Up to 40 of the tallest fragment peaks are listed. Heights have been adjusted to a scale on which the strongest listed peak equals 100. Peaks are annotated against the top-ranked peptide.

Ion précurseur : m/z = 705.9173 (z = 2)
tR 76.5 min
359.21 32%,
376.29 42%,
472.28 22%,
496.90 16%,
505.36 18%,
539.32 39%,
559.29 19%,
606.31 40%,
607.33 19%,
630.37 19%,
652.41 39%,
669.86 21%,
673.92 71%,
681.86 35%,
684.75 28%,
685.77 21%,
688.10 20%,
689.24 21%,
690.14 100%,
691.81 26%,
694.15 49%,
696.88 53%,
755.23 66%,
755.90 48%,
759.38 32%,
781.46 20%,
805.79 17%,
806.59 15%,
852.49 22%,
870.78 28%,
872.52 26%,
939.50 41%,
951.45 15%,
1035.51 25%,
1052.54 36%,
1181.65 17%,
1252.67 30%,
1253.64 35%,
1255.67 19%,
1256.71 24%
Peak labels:
y(1)	376.29
y(2)	539.32
y(3)	652.41
y(4)	781.46
y(5)	852.49
y(6)	939.50
y(7)	1052.54
b(1)	359.21
b(2)	472.28
b(3)	559.29
b(4)	630.37
b(5)	759.38
b(6)	872.52
b(7)	1035.51
precursor-H2O 2+	696.88
Ranking:
- [TMT6plex]-EISAELYK[TMT6plex] | very high
Mods: a TMT 6/10/11-plex tag on the N-terminus and a TMT 6/10/11-plex tag on K8
Theoretical neutral mass: 1409.8172 Da
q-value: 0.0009
Taxon: Homo sapiens

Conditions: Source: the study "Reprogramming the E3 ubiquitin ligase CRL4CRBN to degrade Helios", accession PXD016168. The sample was sourced from Homo sapiens. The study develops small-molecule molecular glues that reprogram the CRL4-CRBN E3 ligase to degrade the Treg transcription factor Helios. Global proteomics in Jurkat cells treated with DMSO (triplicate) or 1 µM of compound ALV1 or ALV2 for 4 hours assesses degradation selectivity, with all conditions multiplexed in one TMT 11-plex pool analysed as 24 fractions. Sample details: run type: fraction series; strain: Jurkat; material: cells; health: T-cell acute lymphoblastic leukemia cell line; time: 4 hours; tmt channels: vehicle (DMSO) x3, ALV1 1 µM, ALV2 1 µM; fraction: 4. Proteins were subjected to digestion with trypsin. Instrument and fragmentation method: Orbitrap Fusion Lumos, CID. Fragment masses are of low resolution, good to about 0.5 m/z.